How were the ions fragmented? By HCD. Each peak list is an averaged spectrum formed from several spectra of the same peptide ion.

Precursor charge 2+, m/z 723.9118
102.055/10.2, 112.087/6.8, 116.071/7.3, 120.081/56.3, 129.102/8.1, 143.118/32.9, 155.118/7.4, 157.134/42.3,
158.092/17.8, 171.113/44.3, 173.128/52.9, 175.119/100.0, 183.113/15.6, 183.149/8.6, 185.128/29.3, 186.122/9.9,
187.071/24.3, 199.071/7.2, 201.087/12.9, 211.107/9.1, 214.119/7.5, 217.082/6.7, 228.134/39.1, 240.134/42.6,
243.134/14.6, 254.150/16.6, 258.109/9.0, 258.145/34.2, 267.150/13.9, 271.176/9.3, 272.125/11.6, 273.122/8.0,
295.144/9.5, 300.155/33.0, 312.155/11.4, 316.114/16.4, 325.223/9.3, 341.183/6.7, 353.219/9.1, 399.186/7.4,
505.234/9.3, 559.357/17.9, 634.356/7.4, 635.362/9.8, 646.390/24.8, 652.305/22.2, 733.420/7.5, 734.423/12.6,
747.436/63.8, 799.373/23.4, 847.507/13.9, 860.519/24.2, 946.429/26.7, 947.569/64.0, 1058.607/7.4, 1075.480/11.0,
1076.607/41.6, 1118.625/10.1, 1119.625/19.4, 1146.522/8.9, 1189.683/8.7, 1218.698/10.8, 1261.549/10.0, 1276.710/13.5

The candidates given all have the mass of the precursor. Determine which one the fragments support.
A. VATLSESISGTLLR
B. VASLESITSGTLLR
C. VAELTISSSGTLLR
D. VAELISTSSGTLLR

The answer is VASLESITSGTLLR, option B. The b and y ions that match come to 5 for A, 9 for B, 7 for C and 7 for D.

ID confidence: high, 99%
Interpreted peaks:
175.119: y1
747.436: y7
171.113: b2
240.134: b3-H2O
258.145: b3
143.118: a2
646.390: y6
860.519: y8
559.357: y5
158.092: y1-NH3
243.134: int(LE)
1276.710: y12
102.055: E immonium
271.176: y2-NH3
353.219: b4-H2O
1189.683: y11
199.071: int(ES-H2O)
112.087: R-NH3 immonium
217.082: int(ES)